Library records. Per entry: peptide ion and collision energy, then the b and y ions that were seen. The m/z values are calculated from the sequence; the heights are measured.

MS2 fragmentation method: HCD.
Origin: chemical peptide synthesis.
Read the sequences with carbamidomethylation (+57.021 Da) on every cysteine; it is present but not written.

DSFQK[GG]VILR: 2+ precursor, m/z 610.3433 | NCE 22
175.119 46 y1
203.066 6 b2
288.203 51 y2
350.135 7 b3
401.287 44 y3
435.780 26 y6(2+)
478.193 16 b4
500.355 45 y4
509.314 100 y7(2+)
552.830 39 y8(2+)
720.331 27 b5
742.493 57 y5
819.400 28 b6
870.552 38 y6
932.484 33 b7
1017.620 8 y7
1045.568 37 b8

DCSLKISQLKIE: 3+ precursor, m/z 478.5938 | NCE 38
148.060 100 y1
261.145 45 y2
276.065 44 b2
363.097 21 b3
389.239 61 y3
476.181 4 b4
479.800 19 y8(2+)
502.324 34 y4
536.342 8 y9(2+)
579.858 3 y10(2+)
604.276 2 b5
630.382 10 y5
717.414 25 y6
830.498 14 y7
932.451 2 b8
958.593 11 y8

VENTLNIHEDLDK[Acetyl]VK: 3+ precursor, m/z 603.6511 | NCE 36
147.113 47 y1
229.118 83 b2
246.181 28 y2
343.161 5 b3
416.287 39 y3
444.209 4 b4
513.267 59 y8(2+)
531.314 18 y4
569.809 16 y9(2+)
626.830 21 y10(2+)
644.398 32 y5
683.372 17 y11(2+)
733.896 18 y12(2+)
759.425 40 y6
790.918 15 y13(2+)
855.439 9 y14(2+)
888.467 55 y7
1025.526 100 y8
1050.521 4 b9
1138.610 20 y9
1165.548 19 b10
1252.653 30 y10
1365.737 4 y11

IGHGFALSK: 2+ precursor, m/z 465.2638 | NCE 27
147.113 10 y1
171.113 3 b2
234.145 15 y2
308.172 12 b3
347.229 3 y3
365.193 2 b4
380.211 100 y7(2+)
408.722 59 y8(2+)
418.266 3 y4
512.262 2 b5
565.334 3 y5
583.299 8 b6
622.356 26 y6
696.383 6 b7
759.415 4 y7
783.415 3 b8
816.436 8 y8

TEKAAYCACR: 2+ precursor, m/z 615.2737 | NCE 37
175.119 11 y1
231.098 8 b2
406.187 4 y3
430.230 16 b4
500.229 16 y8(2+)
566.217 27 y4
729.281 35 y5
800.318 61 y6
871.355 100 y7
999.450 25 y8

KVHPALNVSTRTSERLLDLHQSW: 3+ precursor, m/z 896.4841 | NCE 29
205.097 3 y1
228.171 2 b2
292.129 1 y2
365.230 31 b3
420.188 3 y3
670.331 7 y5
1009.561 13 b18(2+)
1021.524 3 y17(2+)
1078.066 3 y18(2+)
1113.585 9 y19(2+)
1134.632 4 b20(2+)
1162.111 100 y20(2+)
1230.641 9 y21(2+)

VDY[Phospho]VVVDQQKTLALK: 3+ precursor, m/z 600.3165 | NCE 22
147.113 8 y1
215.103 24 b2
260.197 3 y2
331.234 3 y3
458.132 20 b3
465.293 7 y8(2+)
522.806 16 y9(2+)
545.366 6 y5
557.201 17 b4
572.340 28 y10(2+)
621.874 36 y11(2+)
656.269 13 b5
671.409 25 y12(2+)
673.461 4 y6
755.338 7 b6
770.376 3 b13(2+)
792.923 66 y13(2+)
850.437 100 y14(2+)
870.365 3 b7
1044.605 4 y9

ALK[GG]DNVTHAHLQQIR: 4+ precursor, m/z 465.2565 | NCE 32
175.119 48 y1
185.128 20 b2
288.203 10 y2
334.858 6 y8(3+)
368.540 10 y9(3+)
397.735 26 y6(2+)
416.262 38 y3
427.266 12 b3
433.254 43 y7(2+)
501.783 65 y8(2+)
544.320 57 y4
552.307 100 y9(2+)
558.633 30 y13(3+)
596.327 8 y14(3+)
601.307 17 b10(2+)
601.841 25 y10(2+)
656.336 16 b5
657.404 62 y5
658.863 34 y11(2+)
716.376 74 y12(2+)
794.463 61 y6
865.500 46 y7
1002.559 10 y8

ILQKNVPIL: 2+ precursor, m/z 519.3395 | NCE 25
132.102 26 y1
227.175 48 b2
245.186 10 y2
342.239 61 y3
348.724 4 b6(2+)
355.234 10 b3
397.250 100 b7(2+)
406.255 11 y7(2+)
441.307 3 y4
453.792 20 b8(2+)
462.797 32 y8(2+)
597.372 5 b5
683.445 24 y6
696.440 77 b6
793.493 12 b7
811.504 99 y7
906.577 31 b8
924.588 19 y8

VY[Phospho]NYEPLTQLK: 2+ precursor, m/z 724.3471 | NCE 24
147.113 5 y1
260.197 4 y2
343.105 36 b2
388.255 5 y3
457.148 28 b3
489.303 8 y4
602.387 2 y5
620.212 24 b4
674.813 3 y10(2+)
699.440 100 y6
749.254 34 b5
828.483 33 y7
959.391 2 b7
991.546 16 y8
1060.439 1 b8
1105.589 28 y9
1188.497 2 b9
1301.581 2 b10
1348.618 6 y10

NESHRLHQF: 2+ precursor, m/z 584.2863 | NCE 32
166.086 25 y1
244.093 42 b2
431.204 41 y3
437.718 57 b7(2+)
462.744 44 y7(2+)
501.747 89 b8(2+)
624.285 41 b5
737.369 57 b6
837.448 42 y6
874.428 100 b7
924.480 73 y7

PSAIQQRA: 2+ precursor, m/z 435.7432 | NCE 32
185.092 15 b2
246.156 4 y2
256.129 14 b3
374.215 9 y3
502.273 24 y4
615.357 26 y5
686.394 48 y6
773.426 100 y7

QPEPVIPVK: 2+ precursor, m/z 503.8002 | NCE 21
147.113 11 y1
246.181 2 y2
326.723 30 y6(2+)
343.234 100 y3
391.245 3 y7(2+)
439.771 2 y8(2+)
456.318 24 y4
555.386 4 y5
652.439 42 y6
781.482 11 y7

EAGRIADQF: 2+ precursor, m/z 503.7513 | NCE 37
166.086 48 y1
294.145 2 y2
357.182 5 b7(2+)
414.210 45 b4
527.294 79 b5
598.331 53 b6
713.358 100 b7
841.416 14 b8